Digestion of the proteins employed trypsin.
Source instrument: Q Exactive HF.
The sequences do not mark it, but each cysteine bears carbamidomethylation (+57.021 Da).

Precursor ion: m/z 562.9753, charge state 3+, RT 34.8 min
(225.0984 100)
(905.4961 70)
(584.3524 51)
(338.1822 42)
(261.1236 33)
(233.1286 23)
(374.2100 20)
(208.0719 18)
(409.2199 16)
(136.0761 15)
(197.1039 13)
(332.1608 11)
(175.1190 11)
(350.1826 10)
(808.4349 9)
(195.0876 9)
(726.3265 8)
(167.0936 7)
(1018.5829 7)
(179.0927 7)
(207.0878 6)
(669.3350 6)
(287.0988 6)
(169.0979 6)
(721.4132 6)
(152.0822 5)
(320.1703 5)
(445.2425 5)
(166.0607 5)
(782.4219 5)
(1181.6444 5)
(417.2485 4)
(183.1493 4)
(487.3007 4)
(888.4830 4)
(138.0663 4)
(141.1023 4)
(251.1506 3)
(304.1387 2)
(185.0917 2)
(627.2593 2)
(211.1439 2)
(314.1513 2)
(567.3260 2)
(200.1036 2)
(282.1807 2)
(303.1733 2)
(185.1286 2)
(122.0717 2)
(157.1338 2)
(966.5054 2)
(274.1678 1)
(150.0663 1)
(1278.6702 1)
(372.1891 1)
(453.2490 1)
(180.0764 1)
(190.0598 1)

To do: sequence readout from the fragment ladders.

A neutral mass of 1685.904 Da follows from the precursor at m/z 562.9753 with charge 3+.

y-ion ladder, read starting at the C-terminus, from H2O plus a proton (19.018):
y1 175.1190: +156.1012 = R
y2 303.1733: +128.0543 = Q
y3 374.2100: +71.0367 = A
y4 487.3007: +113.0907 = L/I
y5 584.3524: +97.0517 = P
y6 721.4132: +137.0608 = H
y7 808.4349: +87.0217 = S
y8 905.4961: +97.0612 = P
y9 1018.5829: +113.0868 = L/I
y10 1181.6444: +163.0615 = Y
Gap between the last y ion and the whole peptide (MH+): 505.27 = a stretch that the mass alone does not identify

Start at 1.007 (a proton) and follow the b series from the N-terminus:
b2 225.0984: +224.0911 = a gap that fits H + S (order open)
b3 338.1822: +113.0838 = L/I
b4 409.2199: +71.0377 = A
b6 669.3350: +260.1151 = a gap that fits L/I + M(+15.99), or P + Y (order open)
b7 782.4219: +113.0869 = L/I
b9 966.5054: +184.0835 = a gap that fits P + S (order open)

Joining the ladders at b 409.2199 and y 1181.6444: 97.05 = P

Combined: (224.0911 Da)LAPYLPSHPLAQR. These steps give only the mass of each gap. Each L may be isoleucine.

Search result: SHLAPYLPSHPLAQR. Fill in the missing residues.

- SH: calculated 224.091, observed 224.0911
Calculated mass 1685.900 Da; observed 1685.904 Da.

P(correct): 99%
Marked peaks: 136.0761: immonium Y, 141.1023: internal AP-CO, 157.1338: internal LA-CO, 169.0979: internal AP, 175.1190: y1, 183.1493: internal LP-CO, 185.0917: internal PS, 185.1286: internal LA, 197.1039: a2, 200.1036: internal AQ, 207.0878: b2-H2O, 211.1439: internal LP, 225.0984: b2, 233.1286: internal PY-CO, 251.1506: internal HL, 261.1236: internal PY, 282.1807: internal LAP, 303.1733: y2, 320.1703: b3-H2O, 332.1608: internal APY, 338.1822: b3, 374.2100: y3, 409.2199: b4, 445.2425: internal LAPY, 453.2490: y8 2+, 487.3007: y4, 567.3260: y5-NH3, 584.3524: y5, 669.3350: b6, 721.4132: y6, 782.4219: b7, 808.4349: y7, 905.4961: y8, 966.5054: b9, 1018.5829: y9, 1181.6444: y10